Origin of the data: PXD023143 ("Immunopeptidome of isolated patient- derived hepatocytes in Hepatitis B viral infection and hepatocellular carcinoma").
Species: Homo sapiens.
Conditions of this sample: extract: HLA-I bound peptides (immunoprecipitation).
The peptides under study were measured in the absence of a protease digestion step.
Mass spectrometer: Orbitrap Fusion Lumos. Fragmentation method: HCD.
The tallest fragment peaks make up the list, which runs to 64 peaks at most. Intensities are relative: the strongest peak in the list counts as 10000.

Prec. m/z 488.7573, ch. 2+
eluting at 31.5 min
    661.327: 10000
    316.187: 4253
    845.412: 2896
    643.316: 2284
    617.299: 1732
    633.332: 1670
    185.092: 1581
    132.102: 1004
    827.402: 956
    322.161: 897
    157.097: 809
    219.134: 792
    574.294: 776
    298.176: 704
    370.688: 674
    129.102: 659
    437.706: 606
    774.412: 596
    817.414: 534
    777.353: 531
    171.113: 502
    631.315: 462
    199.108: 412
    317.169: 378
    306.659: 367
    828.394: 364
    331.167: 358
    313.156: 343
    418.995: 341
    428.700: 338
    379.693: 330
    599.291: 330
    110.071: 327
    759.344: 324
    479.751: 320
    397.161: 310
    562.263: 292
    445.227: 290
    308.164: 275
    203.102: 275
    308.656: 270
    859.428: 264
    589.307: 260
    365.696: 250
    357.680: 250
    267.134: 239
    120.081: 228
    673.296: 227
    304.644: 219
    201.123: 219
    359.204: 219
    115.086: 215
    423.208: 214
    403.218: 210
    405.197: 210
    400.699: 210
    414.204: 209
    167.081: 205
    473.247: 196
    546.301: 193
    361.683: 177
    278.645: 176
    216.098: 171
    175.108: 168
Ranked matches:
* TTRNTSPSL (0.99)
PTMs: none
Share of listed intensity explained: 71%
Bonds covered: 7 of 8
Source protein: Three-prime repair exonuclease 1 (TREX1, Q9NSU2)
Position in protein: 256-264
Organism: Homo sapiens
Observed mass: 975.500 Da
Order not fixed by the main ion series: none
Fragment matches: 132.102: y1, 175.108: a2, 185.092: b2-H2O, 201.123: y2-H2O, 203.102: b2, 216.098: internal NT, 219.134: y2, 278.645: b5-H2O²⁺, 298.176: y3-H2O, 316.187: y3, 322.161: b6-H2O²⁺, 331.167: b6²⁺, 359.204: b3, 370.688: b7-H2O²⁺, 379.693: b7²⁺, 403.218: y4, 414.204: b8-H2O²⁺, 423.208: b8²⁺, 473.247: b4, 479.751: p-H2O²⁺, 546.301: a5, 574.294: b5, 633.332: a6, 643.316: b6-H2O, 661.327: b6, 774.412: y7, 817.414: a8, 827.402: b8-H2O, 845.412: b8